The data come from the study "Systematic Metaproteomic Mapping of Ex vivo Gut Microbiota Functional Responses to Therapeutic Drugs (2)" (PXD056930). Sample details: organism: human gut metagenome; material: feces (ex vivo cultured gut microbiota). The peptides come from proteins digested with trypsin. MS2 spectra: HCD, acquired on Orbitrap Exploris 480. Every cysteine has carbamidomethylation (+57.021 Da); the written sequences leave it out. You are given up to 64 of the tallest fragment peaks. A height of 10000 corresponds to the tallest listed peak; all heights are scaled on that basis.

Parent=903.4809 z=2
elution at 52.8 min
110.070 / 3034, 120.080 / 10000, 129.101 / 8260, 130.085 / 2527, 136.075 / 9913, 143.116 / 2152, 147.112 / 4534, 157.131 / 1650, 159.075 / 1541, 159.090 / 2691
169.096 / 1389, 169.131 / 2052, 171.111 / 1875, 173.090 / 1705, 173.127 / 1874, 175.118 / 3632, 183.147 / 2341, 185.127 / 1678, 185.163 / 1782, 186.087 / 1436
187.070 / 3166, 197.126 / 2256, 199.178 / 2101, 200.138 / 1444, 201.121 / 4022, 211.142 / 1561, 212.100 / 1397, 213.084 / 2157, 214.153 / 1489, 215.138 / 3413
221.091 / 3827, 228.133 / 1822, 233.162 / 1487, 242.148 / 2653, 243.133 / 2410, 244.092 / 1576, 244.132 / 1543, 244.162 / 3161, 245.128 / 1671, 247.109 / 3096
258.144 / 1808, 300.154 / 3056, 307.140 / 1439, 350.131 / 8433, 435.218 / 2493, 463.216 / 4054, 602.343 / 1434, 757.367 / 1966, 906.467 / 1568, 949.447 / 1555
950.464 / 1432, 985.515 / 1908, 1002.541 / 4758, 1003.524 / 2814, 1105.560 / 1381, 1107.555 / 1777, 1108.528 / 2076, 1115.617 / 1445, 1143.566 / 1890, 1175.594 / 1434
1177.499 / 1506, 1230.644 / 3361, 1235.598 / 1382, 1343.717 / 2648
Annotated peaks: [(147.11, "y1"), (602.34, "y5"), (1002.54, "y9"), (1115.62, "y10"), (1230.64, "y11"), (1343.72, "y12"), (221.09, "b2"), (350.13, "b3"), (463.22, "b4"), (129.10, "y1-H2O"), (130.09, "y1-NH3"), (258.14, "y2-H2O"), (985.52, "y9-NH3"), (435.22, "a4"), (300.15, "int GEI"), (136.08, "immonium Y")]
Interpretation: YGEIIDIGTELNVLEK - near certain
Molecular formula: C81H132N18O28 | Residues whose order the peaks leave open: Y1-G2, G8-L11, N12-E15